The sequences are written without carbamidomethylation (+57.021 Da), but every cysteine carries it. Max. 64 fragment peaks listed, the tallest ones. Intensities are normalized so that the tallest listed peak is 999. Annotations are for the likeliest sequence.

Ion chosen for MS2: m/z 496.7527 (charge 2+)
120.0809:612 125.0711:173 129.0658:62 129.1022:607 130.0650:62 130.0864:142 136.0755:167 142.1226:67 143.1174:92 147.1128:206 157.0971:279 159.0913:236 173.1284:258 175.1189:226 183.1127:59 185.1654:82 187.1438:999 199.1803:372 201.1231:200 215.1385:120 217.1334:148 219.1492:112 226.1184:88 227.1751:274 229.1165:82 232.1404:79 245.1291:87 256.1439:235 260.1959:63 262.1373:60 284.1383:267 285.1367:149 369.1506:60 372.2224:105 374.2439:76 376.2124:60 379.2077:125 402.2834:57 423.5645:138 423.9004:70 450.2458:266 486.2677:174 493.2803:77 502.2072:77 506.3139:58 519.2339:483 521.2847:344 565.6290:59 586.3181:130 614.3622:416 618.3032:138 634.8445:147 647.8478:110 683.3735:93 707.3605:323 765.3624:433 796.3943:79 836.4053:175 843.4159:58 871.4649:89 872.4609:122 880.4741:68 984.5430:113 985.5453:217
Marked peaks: {"175.1189": "y1", "232.1404": "y2", "379.2077": "y3", "450.2458": "y4", "521.2847": "y5", "707.3605": "y6", "836.4053": "y7", "157.0971": "b2", "129.1022": "a2", "120.0809": "F immonium", "159.0913": "W immonium"}
Peptide matches:
1) GVEWAAFGR 99%
Modifications: none; Molecular formula: C46H65N13O12; Explained intensity: 28%; Bonds covered: 7 of 8; Source protein: Elongator complex protein 2 (ELP2, Q6IA86); Position in protein: 212-220; Organism: Homo sapiens; Measured neutral mass: 991.491 Da; Stretches of unproven order: G1-V2

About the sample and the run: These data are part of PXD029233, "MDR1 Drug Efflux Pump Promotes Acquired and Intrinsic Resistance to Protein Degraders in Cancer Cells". The origin of the sample is Homo sapiens. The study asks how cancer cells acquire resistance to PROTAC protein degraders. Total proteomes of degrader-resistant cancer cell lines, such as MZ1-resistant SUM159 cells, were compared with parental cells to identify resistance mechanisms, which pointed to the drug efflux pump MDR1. Cells lysed in HEPES/4% SDS; LysC and trypsin digestion; C18 and PGC cleanup; label-free nanoLC on a 50 cm C18 column with a 305 min gradient; Q Exactive or Q Exactive Plus, top-15 data-dependent acquisition. The sample: strain: SUM159; material: cancer cells; resistance: MZ1-resistant; extract: total proteome. The enzyme used for digestion was trypsin. Tandem mass spectra were obtained by HCD.